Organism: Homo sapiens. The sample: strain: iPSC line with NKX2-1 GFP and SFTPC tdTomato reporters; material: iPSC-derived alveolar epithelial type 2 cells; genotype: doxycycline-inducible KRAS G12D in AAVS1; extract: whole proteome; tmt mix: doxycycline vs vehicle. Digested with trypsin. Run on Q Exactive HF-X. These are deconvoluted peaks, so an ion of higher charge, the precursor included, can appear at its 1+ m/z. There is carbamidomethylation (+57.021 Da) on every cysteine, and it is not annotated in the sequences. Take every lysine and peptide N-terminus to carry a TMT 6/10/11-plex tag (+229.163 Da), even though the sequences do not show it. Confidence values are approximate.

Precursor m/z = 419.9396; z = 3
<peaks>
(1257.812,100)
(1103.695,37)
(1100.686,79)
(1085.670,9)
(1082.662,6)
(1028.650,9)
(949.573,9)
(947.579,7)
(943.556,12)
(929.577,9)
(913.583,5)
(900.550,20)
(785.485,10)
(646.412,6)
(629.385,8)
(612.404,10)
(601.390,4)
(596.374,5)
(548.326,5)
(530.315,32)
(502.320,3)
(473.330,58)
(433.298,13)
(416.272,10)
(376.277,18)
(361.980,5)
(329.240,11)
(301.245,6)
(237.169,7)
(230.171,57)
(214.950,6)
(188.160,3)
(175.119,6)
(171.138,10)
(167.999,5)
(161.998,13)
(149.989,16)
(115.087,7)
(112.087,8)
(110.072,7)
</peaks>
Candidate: VSNVRPK (0.99)
Modified residues: only the fixed ones
Calculated mass: 1256.7971 Da
Intensity explained: 54%
Bonds covered: 6 of 6
Protein match: USP6 N-terminal-like protein (USP6NL, Q92738)
Organism: Homo sapiens
Neutral mass: 1256.797 Da
Residues whose order the peaks leave open: none
Fragment matches:
<peaks>
(1257.812,100) "p"
(1103.695,37) "unassigned"
(1100.686,79) "unassigned"
(1085.670,9) "unassigned"
(1082.662,6) "unassigned"
(1028.650,9) "unassigned"
(949.573,9) "unassigned"
(947.579,7) "unassigned"
(943.556,12) "unassigned"
(929.577,9) "y6"
(913.583,5) "unassigned"
(900.550,20) "unassigned"
(785.485,10) "b5"
(646.412,6) "unassigned"
(629.385,8) "b4"
(612.404,10) "y3-17"
(601.390,4) "a4"
(596.374,5) "unassigned"
(548.326,5) "unassigned"
(530.315,32) "b3"
(502.320,3) "a3"
(473.330,58) "y2"
(433.298,13) "unassigned"
(416.272,10) "b2"
(376.277,18) "y1"
(361.980,5) "unassigned"
(329.240,11) "b1"
(301.245,6) "a1"
(237.169,7) "y2^2"
(230.171,57) "intact tag"
(214.950,6) "unassigned"
(188.160,3) "unassigned"
(175.119,6) "unassigned"
(171.138,10) "unassigned"
(167.999,5) "unassigned"
(161.998,13) "unassigned"
(149.989,16) "unassigned"
(115.087,7) "unassigned"
(112.087,8) "imm R-17"
(110.072,7) "unassigned"
</peaks>